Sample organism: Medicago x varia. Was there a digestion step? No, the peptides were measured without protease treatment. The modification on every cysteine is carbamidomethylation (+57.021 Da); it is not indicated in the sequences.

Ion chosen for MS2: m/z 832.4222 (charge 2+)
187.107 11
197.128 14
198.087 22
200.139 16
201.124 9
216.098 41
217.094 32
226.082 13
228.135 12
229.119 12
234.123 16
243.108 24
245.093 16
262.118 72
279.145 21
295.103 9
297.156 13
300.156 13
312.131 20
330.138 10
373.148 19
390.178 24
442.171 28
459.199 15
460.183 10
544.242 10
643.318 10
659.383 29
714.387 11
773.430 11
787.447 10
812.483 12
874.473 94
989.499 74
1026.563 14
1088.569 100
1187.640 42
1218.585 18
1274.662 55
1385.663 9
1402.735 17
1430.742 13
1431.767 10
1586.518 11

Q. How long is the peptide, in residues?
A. A total of 15 residues.

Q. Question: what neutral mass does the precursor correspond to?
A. Take the m/z, subtract 1.00728, multiply what remains by 2, and you get 1662.830 Da.

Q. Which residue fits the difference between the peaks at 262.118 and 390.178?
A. A gap of 128.060 fits glutamine (Q), residue mass 128.059.

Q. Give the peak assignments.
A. 1088.569: y10 | 874.473: y8 | 989.499: y9 | 262.118: b2 | 1274.662: y12 | 1187.640: y11 | 216.098: y2-H2O | 659.383: y6 | 243.108: int(NQ) | 390.178: b3 | 312.131: int(NQS-H2O) | 373.148: b3-NH3 | 1218.585: b11 | 1402.735: y13 | 200.139: int(IN-CO) | 245.093: b2-NH3 | 234.123: a2 | 459.199: b4-H2O | 1430.742: b13 | 228.135: int(IN) | 187.107: int(SV) | 787.447: y7 | 460.183: b4-NH3 | 330.138: int(NQS)

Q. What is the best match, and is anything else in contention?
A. FNQSVVDSQGRVINT, probability 99%

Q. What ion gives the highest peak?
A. The annotation at m/z 1088.569 is y10, which stands for the last 10 residues (VDSQGRVINT), charge 1+.

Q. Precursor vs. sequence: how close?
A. Theoretical m/z 832.4236; mass error -1.6 ppm.

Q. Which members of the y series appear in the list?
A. y6, y7, y8, y9, y10, y11, y12 and y13.